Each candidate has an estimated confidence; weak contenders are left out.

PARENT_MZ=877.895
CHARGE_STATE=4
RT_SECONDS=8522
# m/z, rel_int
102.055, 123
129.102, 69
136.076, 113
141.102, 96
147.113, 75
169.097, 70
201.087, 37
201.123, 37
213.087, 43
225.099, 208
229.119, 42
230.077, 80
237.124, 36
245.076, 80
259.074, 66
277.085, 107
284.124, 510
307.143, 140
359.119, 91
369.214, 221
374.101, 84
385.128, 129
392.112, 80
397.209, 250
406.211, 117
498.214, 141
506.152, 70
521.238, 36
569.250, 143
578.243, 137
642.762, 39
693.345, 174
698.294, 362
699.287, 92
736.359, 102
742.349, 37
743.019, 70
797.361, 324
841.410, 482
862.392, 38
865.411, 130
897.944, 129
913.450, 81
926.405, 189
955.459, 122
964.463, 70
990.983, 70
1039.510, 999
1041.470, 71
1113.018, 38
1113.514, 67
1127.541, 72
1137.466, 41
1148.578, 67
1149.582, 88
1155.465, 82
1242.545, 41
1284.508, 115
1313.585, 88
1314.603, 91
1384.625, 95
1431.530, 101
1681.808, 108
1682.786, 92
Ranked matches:
1. SHC(cam)LAEVENDEM(ox)PADLPSLAADYVESKDVC(cam)K 99%
Modified residues: carbamidomethylation on C3, oxidation on M12 and carbamidomethylation on C30
Chemical formula: C146H230N38O56S3
Matched intensity: 91%
Bonds covered: 25 of 30
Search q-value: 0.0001
Neutral mass: 3507.551 Da
Order taken from the database: S1-H2, N9-D10, P17-L19, S26-K27
What each peak is:
m/z 102.06: imm(E)
m/z 129.10: y1-H2O+
m/z 136.08: imm(Y)
m/z 141.10: internal PA-CO
m/z 147.11: y1+
m/z 169.10: internal PA
m/z 201.09: internal AE
m/z 201.12: internal SL
m/z 225.10: b2+
m/z 229.12: internal EV
m/z 230.08: internal ND
m/z 245.08: internal DE
m/z 259.07: internal EM(ox)-H2O
m/z 277.09: internal EM(ox)
m/z 284.12: internal PAD
m/z 307.14: y2+
m/z 359.12: internal END
m/z 369.21: internal PSLA
m/z 374.10: internal DEM(ox)-H2O
m/z 385.13: b3+
m/z 392.11: internal DEM(ox)
m/z 397.21: internal PADL
m/z 406.21: y3+
m/z 498.21: b4+
m/z 506.15: internal NDEM(ox)
m/z 521.24: y4+
m/z 569.25: b5+
m/z 578.24: b10++
m/z 642.76: b11++
m/z 693.35: y19+++
m/z 698.29: b6+
m/z 736.36: y6+
m/z 742.35: y20+++
m/z 797.36: b7+
m/z 841.41: y15++
m/z 865.41: y7+
m/z 897.94: y16++
m/z 926.41: b8+
m/z 955.46: y17++
m/z 964.46: y8+
m/z 990.98: y18++
m/z 1039.51: y19++
m/z 1113.02: y20++
m/z 1113.51: y20++ isotope
m/z 1127.54: y9+
m/z 1137.47: b10-H2O+
m/z 1155.47: b10+
m/z 1242.55: y10+
m/z 1284.51: b11+
m/z 1313.59: y11+
m/z 1384.63: y12+
m/z 1431.53: b12+
m/z 1681.81: y15+

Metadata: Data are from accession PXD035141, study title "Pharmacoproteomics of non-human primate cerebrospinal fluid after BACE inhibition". Species of origin: Macaca mulatta. Recorded for this sample: material: cerebrospinal fluid. For digestion, trypsin was used. Instrument used: Q Exactive. Fragmentation used: HCD.